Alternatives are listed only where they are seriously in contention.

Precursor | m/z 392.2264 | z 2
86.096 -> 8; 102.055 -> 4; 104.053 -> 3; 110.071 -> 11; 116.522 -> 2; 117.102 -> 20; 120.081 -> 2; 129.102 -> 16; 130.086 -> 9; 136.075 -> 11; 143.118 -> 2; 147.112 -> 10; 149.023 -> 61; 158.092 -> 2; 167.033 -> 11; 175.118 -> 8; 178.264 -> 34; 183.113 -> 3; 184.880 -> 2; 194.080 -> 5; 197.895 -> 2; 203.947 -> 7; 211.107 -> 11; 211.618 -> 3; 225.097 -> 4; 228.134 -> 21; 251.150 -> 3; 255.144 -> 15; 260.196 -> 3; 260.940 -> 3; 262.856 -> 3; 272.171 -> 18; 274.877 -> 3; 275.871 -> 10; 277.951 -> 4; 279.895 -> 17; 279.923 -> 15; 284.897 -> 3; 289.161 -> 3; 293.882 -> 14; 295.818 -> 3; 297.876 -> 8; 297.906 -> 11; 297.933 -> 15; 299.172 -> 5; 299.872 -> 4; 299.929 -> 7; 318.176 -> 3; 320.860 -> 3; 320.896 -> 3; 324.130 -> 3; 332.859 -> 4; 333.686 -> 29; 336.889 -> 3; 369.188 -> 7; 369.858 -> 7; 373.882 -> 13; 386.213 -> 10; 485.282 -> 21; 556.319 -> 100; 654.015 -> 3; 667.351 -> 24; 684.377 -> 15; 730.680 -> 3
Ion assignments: 175.118 -> y1+ +R, 272.171 -> y2+ +P, 386.213 -> y3+ +N, 485.282 -> y4+ +V, 556.319 -> y5+ +A, 684.377 -> y6+ +Q, 228.134 -> b2+ +VQ, 299.172 -> b3+ +A, 158.092 -> y1-NH3+, 255.144 -> y2-NH3+, 369.188 -> y3-NH3+, 667.351 -> y6-NH3+, 211.107 -> b2-NH3+
Peptide: VQAVNPR
Confidence: 99%
Runners-up: none
Modifications: none; Formula: C33H58N12O10; Theoretical neutral mass: 782.4399 Da; Error: -2.1 ppm; Bond coverage: 6 of 6; Protein: Neuronal cell adhesion molecule (NRCAM, A0A2I3LP58); Position in protein: 1063-1069; Order not shown by the fragments: none

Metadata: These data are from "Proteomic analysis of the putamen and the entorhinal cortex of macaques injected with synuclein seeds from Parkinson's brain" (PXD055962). The sample: organism: Papio (baboon). Proteins were proteolysed with trypsin. How were the spectra acquired? On Orbitrap Fusion Lumos, using HCD.